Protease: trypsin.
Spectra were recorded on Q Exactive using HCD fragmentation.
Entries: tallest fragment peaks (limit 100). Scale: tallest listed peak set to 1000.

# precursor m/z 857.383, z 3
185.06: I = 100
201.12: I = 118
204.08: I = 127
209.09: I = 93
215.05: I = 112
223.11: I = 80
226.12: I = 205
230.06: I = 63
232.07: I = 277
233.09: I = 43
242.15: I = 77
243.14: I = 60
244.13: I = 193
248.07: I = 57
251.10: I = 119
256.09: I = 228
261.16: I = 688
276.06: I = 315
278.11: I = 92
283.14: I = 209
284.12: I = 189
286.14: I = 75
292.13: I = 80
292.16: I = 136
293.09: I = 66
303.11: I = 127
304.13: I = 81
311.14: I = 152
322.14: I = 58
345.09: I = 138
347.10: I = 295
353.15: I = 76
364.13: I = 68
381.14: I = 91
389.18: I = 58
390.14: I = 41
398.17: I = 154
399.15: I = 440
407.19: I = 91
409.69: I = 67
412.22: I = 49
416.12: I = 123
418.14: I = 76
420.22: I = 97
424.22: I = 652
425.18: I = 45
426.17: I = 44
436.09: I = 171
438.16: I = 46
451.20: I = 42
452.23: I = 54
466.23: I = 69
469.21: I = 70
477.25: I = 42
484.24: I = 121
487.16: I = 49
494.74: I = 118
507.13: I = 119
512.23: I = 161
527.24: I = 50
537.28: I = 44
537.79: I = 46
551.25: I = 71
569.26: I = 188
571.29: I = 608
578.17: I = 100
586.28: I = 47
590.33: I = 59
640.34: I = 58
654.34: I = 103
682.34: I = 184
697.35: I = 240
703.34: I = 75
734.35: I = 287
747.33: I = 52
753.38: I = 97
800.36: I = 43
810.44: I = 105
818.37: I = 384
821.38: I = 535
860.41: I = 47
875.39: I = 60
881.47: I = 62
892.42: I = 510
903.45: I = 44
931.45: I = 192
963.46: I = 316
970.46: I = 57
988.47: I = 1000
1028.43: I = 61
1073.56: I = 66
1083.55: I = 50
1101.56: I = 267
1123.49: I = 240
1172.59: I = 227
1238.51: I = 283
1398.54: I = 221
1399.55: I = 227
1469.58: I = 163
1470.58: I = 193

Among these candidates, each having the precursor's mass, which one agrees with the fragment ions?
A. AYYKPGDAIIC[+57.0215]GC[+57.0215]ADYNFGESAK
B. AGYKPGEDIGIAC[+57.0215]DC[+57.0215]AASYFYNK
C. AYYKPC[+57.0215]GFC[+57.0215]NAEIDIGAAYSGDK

Candidate B. Matching the b and y ions to the spectrum gives 2 for A, 22 for B and 2 for C.

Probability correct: 99%
What each peak is:
  204.08 int. AC[+57.0215]-CO
  223.11 int. SY-CO
  232.07 int. AC[+57.0215]
  233.09 int. SY-H2O
  242.15 int. GIA
  243.14 y2-H2O
  244.13 y2-NH3
  248.07 int. C[+57.0215]D-CO
  251.10 int. SY
  261.16 y2
  276.06 int. C[+57.0215]D
  278.11 int. YN
  283.14 int. YF-CO
  284.12 int. PGE
  286.14 int. DIG
  292.13 b3
  292.16 int. YK
  303.11 int. C[+57.0215]AA
  304.13 int. ASY-H2O
  311.14 int. YF
  322.14 int. ASY
  347.10 int. AC[+57.0215]D
  390.14 int. C[+57.0215]AAS
  398.17 int. SYF
  399.15 int. PGED
  407.19 y3-NH3
  409.69 b8 2+
  412.22 int. KPGE
  418.14 int. DC[+57.0215]AA
  420.22 b4
  424.22 y3
  425.18 int. FYN
  436.09 int. C[+57.0215]DC[+57.0215]
  466.23 b9 2+
  469.21 int. ASYF
  494.74 b10 2+
  507.13 int. AC[+57.0215]DC[+57.0215]
  512.23 int. PGEDI
  569.26 int. PGEDIG
  571.29 y4
  703.34 b7
  734.35 y5
  800.36 b8-H2O
  818.37 b8
  821.38 y6
  892.42 y7
  903.45 a9
  931.45 b9
  963.46 y8
  970.46 b10-H2O
  988.47 b10
  1073.56 a11
  1083.55 b11-H2O
  1101.56 b11
  1123.49 y9
  1172.59 b12
  1238.51 y10
  1398.54 y11
  1399.55 y11 isotope
  1469.58 y12
  1470.58 y12 isotope